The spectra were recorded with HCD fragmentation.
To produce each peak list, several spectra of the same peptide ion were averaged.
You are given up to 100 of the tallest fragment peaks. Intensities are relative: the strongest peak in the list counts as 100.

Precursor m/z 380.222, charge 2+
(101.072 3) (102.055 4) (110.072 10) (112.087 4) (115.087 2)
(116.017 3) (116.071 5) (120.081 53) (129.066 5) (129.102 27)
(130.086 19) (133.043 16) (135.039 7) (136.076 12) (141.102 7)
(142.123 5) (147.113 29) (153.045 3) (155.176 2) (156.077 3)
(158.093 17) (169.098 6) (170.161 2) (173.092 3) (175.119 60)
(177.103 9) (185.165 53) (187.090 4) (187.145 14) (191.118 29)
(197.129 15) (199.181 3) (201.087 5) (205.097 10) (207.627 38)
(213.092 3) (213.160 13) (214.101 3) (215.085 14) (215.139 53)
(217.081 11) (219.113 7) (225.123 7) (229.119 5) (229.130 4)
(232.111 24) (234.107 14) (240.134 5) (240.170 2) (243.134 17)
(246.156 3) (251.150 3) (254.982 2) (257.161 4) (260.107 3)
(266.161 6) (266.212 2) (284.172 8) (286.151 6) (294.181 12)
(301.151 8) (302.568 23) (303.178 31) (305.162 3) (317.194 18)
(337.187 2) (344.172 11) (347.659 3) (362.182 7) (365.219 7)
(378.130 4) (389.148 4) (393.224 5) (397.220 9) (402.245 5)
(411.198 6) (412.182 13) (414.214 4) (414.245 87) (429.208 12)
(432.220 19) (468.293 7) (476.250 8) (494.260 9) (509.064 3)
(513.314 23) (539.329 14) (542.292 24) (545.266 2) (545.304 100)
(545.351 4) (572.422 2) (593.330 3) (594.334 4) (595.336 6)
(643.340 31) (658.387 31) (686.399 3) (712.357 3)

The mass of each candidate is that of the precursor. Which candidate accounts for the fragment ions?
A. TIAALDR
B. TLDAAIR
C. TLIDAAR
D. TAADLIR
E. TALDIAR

Option C. Ion matches (b and y): 4 for A, 4 for B, 7 for C, 4 for D and 5 for E.

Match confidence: near certain
What each peak is: 545.304 is y5, 175.119 is y1, 215.139 is b2, 658.387 is y6, 432.220 is y4, 317.194 is y3, 158.093 is y1-17, 197.129 is b2-18, 187.145 is a2, 112.087 is imm. R-17, 414.214 is y4-18, 229.130 is y2-17, 246.156 is y2